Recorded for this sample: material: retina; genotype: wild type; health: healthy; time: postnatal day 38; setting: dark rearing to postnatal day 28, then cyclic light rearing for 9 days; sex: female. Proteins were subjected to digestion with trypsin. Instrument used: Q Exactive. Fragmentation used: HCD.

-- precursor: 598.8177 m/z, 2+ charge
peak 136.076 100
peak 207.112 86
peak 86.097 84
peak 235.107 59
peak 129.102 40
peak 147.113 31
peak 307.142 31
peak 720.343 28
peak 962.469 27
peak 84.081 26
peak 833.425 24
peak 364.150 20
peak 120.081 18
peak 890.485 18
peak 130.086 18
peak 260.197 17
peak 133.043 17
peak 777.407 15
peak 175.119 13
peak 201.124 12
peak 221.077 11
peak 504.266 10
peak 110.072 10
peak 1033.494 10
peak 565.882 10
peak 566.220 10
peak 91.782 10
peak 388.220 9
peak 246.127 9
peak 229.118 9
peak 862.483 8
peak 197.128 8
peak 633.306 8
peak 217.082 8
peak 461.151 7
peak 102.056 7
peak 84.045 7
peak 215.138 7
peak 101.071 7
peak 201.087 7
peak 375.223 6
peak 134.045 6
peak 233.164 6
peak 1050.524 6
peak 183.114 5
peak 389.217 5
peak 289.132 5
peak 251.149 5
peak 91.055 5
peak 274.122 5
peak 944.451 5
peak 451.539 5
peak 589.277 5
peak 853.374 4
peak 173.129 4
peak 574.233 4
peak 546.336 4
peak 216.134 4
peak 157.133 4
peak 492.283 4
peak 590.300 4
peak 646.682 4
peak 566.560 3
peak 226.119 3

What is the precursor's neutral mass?
With 1.00728 as the proton mass, (m/z − 1.00728) × 2 = 1195.621 Da.

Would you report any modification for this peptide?
Yes. The peptide carries the following: carbamidomethylation on C5 and carbamidomethylation on C8.

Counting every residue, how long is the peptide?
Its length is 9 residues.

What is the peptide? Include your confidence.
1. RLLYC(cam)ALC(cam)K - secure, 98%

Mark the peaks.
84.081 imm K-NH3, 86.097 imm L/I, 129.102 y1-H2O, 130.086 y1-NH3, 133.043 imm C(cam), 136.076 imm Y, 147.113 y1, 289.132 y2-H2O, 307.142 y2, 546.336 b4, 590.300 prec-NH3++, 777.407 b6, 890.485 b7, 1033.494 b8-NH3, 1050.524 b8
Apparently also in the isolation window: YAELSEEDLK/2 at m/z 598.79, with 235.107 b2, 260.197 y2, 364.150 b3, 375.223 y3, 504.266 y4, 633.306 y5, 720.343 y6, 833.425 y7, 962.469 y8